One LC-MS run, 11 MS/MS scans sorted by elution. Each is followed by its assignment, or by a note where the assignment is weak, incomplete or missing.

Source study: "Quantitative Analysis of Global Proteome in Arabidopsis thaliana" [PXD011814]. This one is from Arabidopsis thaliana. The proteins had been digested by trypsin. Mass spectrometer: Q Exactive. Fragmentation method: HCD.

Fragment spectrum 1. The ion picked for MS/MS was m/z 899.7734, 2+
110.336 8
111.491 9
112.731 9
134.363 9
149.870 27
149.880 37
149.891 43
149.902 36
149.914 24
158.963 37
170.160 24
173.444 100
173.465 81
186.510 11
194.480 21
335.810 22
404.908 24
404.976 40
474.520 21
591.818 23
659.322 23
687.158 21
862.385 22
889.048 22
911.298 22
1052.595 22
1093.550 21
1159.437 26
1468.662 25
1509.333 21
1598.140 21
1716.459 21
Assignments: nothing assigned
Possible peptides: no peptide assigned
Neutral mass: 1797.532 Da

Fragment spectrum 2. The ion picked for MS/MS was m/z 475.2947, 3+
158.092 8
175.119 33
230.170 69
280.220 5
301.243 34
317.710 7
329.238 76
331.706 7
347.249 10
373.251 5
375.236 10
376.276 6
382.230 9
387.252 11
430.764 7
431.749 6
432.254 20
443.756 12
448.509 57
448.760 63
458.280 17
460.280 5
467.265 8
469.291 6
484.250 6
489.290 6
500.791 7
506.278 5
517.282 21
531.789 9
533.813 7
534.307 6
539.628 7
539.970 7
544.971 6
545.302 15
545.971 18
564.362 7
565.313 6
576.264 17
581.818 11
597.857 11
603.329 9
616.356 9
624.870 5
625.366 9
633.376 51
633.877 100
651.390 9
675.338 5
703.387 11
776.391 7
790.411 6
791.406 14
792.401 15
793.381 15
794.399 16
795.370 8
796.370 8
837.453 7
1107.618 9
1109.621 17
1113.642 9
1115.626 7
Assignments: 376.276 is y1, 564.362 is y3, 651.390 is y4, 837.453 is y6, 387.252 is b3++, 430.764 is b4++, 633.376 is y4-H2O, 469.291 is p-H2O+++, 230.170 is intact tag
Possible peptides:
  (tmt)-K(tmt)GESSTK(tmt), 45%
Neutral mass: 1422.862 Da

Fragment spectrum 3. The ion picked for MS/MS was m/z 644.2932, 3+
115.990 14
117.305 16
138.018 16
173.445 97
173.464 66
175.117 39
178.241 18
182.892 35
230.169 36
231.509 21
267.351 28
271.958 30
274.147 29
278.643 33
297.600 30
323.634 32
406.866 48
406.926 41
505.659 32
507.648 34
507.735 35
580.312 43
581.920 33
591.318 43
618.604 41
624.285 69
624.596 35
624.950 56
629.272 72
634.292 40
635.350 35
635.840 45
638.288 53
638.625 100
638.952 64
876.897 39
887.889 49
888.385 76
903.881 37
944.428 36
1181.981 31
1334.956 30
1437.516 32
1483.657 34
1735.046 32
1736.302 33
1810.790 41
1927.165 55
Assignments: nothing assigned
Possible peptides: none found
Neutral mass: 1929.858 Da

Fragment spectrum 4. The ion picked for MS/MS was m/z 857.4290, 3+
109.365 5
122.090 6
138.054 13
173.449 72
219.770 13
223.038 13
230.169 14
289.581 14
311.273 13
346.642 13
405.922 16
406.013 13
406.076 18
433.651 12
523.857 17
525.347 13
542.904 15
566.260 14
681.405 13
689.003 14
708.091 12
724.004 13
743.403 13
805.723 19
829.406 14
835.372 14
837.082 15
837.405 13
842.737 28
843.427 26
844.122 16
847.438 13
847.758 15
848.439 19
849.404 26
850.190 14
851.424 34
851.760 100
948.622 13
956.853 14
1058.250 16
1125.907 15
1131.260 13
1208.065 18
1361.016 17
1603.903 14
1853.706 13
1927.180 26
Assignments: nothing assigned
Possible peptides: unassigned
Neutral mass: 2569.265 Da

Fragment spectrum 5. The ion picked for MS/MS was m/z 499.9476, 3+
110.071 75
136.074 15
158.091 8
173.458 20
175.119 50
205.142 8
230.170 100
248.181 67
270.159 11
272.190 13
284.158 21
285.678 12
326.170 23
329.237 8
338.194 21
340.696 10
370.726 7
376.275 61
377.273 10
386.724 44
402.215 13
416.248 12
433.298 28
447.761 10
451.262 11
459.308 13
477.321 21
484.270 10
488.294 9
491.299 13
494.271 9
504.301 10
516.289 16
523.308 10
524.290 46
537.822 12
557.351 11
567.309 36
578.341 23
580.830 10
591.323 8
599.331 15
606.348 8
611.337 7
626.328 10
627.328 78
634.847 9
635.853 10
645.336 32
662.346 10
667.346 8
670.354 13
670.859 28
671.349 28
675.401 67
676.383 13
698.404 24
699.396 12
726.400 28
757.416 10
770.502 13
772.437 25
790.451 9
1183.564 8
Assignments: 376.275 is y1, 491.299 is y2, 578.341 is y3, 675.401 is y4, 338.194 is y4++, 772.437 is y5, 386.724 is y5++, 402.215 is b2, 627.328 is b4, 726.400 is b5, 599.331 is a4, 698.404 is a5, 494.271 is p-NH3+++, 230.170 is intact tag
Possible peptides:
  (tmt)-DGPQVPPSDK(tmt), 90%
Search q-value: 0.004 | Neutral mass: 1496.821 Da | Residues the ladder does not order: D1-G2, P3-Q4

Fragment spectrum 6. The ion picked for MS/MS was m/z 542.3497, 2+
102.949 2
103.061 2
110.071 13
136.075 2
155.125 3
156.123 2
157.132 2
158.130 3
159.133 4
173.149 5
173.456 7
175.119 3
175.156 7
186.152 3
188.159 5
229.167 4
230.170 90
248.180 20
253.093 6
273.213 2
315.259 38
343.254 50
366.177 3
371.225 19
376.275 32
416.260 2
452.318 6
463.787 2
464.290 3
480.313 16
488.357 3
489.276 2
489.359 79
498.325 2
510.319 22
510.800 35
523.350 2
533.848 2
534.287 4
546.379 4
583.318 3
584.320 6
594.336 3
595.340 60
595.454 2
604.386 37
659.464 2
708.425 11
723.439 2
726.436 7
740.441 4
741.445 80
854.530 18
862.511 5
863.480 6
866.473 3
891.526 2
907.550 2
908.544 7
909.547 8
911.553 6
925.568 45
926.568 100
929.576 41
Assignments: nothing assigned
Possible peptides: not identified
Neutral mass: 1082.685 Da

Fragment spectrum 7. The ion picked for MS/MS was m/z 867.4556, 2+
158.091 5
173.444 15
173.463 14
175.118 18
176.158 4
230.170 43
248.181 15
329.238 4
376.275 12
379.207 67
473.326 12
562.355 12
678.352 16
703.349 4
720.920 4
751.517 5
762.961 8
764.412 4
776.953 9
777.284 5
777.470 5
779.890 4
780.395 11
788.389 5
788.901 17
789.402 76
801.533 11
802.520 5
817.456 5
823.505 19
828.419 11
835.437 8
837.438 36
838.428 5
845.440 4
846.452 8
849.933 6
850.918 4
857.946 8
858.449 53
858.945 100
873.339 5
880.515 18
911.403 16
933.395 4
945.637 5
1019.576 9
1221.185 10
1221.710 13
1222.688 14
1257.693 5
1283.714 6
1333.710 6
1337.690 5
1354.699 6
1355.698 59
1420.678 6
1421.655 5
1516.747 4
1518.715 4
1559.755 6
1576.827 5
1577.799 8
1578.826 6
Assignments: nothing assigned
Possible peptides: no peptide assigned
Neutral mass: 1732.897 Da

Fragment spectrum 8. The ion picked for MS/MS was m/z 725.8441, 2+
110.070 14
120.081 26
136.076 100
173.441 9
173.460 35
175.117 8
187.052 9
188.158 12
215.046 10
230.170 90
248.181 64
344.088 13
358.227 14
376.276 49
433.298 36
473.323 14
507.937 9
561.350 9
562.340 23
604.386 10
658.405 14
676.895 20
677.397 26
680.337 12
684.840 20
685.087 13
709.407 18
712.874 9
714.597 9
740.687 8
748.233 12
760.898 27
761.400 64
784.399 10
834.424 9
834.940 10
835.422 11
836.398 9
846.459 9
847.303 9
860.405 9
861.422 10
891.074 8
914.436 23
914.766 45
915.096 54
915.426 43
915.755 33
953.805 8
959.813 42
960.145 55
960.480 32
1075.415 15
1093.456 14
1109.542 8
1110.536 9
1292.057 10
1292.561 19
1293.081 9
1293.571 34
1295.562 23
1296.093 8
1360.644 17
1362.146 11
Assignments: nothing assigned
Possible peptides: unidentified
Neutral mass: 1449.674 Da

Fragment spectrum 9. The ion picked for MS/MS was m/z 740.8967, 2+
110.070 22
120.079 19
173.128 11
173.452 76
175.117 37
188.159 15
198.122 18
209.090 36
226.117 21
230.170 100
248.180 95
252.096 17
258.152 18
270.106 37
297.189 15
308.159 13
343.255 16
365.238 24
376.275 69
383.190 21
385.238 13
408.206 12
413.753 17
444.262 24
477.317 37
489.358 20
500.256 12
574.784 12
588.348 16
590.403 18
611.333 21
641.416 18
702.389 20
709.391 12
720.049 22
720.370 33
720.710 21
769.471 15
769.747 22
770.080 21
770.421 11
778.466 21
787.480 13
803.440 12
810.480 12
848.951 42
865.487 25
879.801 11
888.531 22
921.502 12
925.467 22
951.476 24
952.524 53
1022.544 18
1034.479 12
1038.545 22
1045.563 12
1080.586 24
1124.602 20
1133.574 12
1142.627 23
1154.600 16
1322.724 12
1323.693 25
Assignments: 376.275 is y1, 477.317 is y2, 590.403 is y3, 778.466 is y5, 865.487 is y6, 952.524 is y7, 1080.586 is y8, 270.106 is b3-H2O, 383.190 is b4-H2O, 230.170 is intact tag
Possible peptides:
  (ac)-ASSLQSSGMLTK(tmt), 95%
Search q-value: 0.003 | Neutral mass: 1479.779 Da | Residues the ladder does not order: A1-L4, G8-M9

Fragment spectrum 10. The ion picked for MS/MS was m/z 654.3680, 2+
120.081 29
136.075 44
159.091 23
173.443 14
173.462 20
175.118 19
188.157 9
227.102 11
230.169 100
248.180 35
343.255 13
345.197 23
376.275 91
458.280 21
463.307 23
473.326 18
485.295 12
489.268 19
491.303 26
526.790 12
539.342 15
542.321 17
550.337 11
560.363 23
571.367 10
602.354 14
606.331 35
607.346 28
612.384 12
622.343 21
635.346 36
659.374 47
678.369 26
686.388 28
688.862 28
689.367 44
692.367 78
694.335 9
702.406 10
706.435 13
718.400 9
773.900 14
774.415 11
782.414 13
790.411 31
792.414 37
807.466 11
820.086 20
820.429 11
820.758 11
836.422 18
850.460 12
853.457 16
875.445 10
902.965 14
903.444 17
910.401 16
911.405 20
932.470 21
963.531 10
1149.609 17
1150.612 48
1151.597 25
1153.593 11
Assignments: 376.275 is y1, 491.303 is y2, 622.343 is y3, 850.460 is y5, 963.531 is y6, 345.197 is b1, 458.280 is b2, 571.367 is b3, 686.388 is b4, 932.470 is b6, 230.169 is intact tag
Possible peptides:
  (tmt)-DLLDMDK(tmt), 80%
Neutral mass: 1306.721 Da

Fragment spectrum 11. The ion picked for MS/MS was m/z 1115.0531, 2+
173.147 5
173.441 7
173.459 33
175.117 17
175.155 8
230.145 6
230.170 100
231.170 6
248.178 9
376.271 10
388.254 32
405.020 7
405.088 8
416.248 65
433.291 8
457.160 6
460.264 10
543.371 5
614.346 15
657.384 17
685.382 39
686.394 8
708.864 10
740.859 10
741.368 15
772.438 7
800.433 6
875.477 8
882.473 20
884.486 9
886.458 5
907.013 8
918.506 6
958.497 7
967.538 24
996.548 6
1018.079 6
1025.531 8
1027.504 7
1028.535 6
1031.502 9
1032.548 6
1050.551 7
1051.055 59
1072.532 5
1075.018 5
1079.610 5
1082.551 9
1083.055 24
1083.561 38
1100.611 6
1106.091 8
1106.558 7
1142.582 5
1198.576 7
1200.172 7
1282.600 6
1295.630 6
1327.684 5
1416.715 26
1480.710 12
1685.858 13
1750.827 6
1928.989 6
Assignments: 175.117 is y1, 460.264 is y3, 884.486 is y7, 416.248 is b1, 614.346 is b3, 685.382 is b4, 1083.561 is b8, 1198.576 is b9, 1082.551 is y9-CH4SO, 1480.710 is y13-CH4SO, 918.506 is b7-H2O, 388.254 is a1, 657.384 is a4, 1083.055 is p-CH4SO++, 1106.558 is p-NH3++, 230.170 is intact tag
Possible peptides:
  (tmt)-WPTAPPGM(ox)DM(ox)PVVEVWR, 70%
Neutral mass: 2228.092 Da